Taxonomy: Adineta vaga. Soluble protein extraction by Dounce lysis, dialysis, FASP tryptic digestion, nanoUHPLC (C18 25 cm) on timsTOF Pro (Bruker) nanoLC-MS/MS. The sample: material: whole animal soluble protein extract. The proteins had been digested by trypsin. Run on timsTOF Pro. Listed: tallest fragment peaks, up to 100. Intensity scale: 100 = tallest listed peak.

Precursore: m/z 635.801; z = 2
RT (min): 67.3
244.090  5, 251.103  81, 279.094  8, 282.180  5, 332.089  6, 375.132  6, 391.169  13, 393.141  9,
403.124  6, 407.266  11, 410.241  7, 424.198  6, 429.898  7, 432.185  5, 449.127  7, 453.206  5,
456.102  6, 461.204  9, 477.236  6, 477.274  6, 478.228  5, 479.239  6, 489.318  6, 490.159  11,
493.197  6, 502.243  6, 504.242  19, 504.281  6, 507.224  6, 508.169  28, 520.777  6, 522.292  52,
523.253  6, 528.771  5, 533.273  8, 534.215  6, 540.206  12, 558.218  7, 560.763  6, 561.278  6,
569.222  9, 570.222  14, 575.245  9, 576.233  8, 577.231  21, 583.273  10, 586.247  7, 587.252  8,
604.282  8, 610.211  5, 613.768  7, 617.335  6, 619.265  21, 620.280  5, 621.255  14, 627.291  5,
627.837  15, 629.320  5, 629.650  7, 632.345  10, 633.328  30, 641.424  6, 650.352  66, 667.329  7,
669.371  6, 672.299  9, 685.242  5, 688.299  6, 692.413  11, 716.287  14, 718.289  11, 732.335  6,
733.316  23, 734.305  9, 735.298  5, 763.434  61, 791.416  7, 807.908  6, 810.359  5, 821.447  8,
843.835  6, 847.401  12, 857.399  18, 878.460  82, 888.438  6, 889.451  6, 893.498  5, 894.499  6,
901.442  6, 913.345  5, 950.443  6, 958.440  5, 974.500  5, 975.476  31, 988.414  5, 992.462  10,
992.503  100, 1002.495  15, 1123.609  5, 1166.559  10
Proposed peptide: DYNDLQDFIK
How sure: firm, 99%
Next best: none found
Formula: C57H83N13O20 | Calculated monoisotopic mass: 1269.5877 Da | Intensity explained: 50% | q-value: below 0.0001 | Order taken from the database: D1-Y2, F8-K10
Ions assigned:
mz,ion
407.27,y(3) +FIK
522.29,y(4) +D
650.35,y(5) +Q
763.43,y(6) +L
878.46,y(7) +D
992.50,y(8) +N
279.09,b(2) +DY
393.14,b(3) +N
508.17,b(4) +D
621.26,b(5) +L
504.28,y(4)-H2O
632.35,y(5)-H2O
633.33,y(5)-NH3
974.50,y(8)-H2O
975.48,y(8)-NH3
375.13,b(3)-H2O
490.16,b(4)-H2O
251.10,a(2)
627.29,precursor-NH3(2+)
504.24,int(LQDF)